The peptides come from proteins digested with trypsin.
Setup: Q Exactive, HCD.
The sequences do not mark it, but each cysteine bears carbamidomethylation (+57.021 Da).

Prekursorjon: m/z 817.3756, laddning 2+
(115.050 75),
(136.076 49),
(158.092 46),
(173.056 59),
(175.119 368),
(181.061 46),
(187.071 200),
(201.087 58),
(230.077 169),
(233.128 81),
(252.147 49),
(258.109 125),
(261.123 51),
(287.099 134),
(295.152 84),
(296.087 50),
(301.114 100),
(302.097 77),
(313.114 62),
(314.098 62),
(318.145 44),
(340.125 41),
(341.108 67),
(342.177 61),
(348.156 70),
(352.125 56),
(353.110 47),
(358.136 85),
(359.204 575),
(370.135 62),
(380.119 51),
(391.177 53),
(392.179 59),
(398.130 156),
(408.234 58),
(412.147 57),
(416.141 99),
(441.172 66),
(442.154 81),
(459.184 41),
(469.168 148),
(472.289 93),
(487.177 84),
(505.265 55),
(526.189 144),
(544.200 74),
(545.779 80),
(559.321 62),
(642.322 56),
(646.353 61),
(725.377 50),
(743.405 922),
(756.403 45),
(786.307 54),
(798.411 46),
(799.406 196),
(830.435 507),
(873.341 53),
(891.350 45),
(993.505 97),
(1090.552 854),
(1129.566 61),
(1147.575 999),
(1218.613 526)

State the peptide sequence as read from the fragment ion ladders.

The precursor at m/z 817.3756 with charge 2+ has a neutral mass of 1632.737 Da.

y series, read from the C-terminus, starting from water plus a proton (19.018):
y1 175.119: +156.101 = R
y3 359.204: +184.085 = perhaps P + S (order unknown)
y4 472.289: +113.085 = L/I
y5 559.321: +87.032 = S
y6 646.353: +87.032 = S
y7 743.405: +97.052 = P
y8 830.435: +87.030 = S
y9 993.505: +163.070 = Y
y10 1090.552: +97.047 = P
y11 1147.575: +57.023 = G
y12 1218.613: +71.038 = A
Intact peptide (MH+) less the final y ion: 415.13 = a gap of unknown composition

For the b series, read from the N-terminus and start from a proton (1.007):
b(n) 115.050: +114.043 = a mass that would fit N, or G + G
b(n) 230.077: +115.027 = D
b(n) 287.099: +57.022 = G
b(n) 416.141: +129.042 = E
b(n) 487.177: +71.036 = A
b(n) 544.200: +57.023 = G
b(n) 891.350: +347.150 = a gap of unknown composition

Reading, N- to C-terminus: {114.043}DGEAGPYSPSSL{184.085}R (unresolved stretches are given as masses). Any L could be I.

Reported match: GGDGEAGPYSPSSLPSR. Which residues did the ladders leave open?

114.043: GG, 114.043 by calculation
184.085: PS, 184.085 by calculation
Whole peptide: calculated 1632.738 Da, measured 1632.737.

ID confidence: 99%
Peak assignments: {"b2": 115.050, "imm. Y": 136.076, "y1-NH3": 158.092, "int. GD": 173.056, "y1": 175.119, "int. GE": 187.071, "int. EA": 201.087, "b3": 230.077, "int. PY-CO": 233.128, "int. GEA": 258.109, "int. PY": 261.123, "b4": 287.099, "int. DGE": 302.097, "int. GPY": 318.145, "y3-NH3": 342.177, "int. PYS": 348.156, "y3": 359.204, "b5-H2O": 398.130, "b5": 416.141, "a6": 459.184, "b6-H2O": 469.168, "y4": 472.289, "b6": 487.177, "b7-H2O": 526.189, "b7": 544.200, "y10 2+": 545.779, "y5": 559.321, "y6": 646.353, "y7": 743.405, "b9-H2O": 786.307, "y8": 830.435, "b10-H2O": 873.341, "b10": 891.350, "y9": 993.505, "y10": 1090.552, "y11-H2O": 1129.566, "y11": 1147.575, "y12": 1218.613}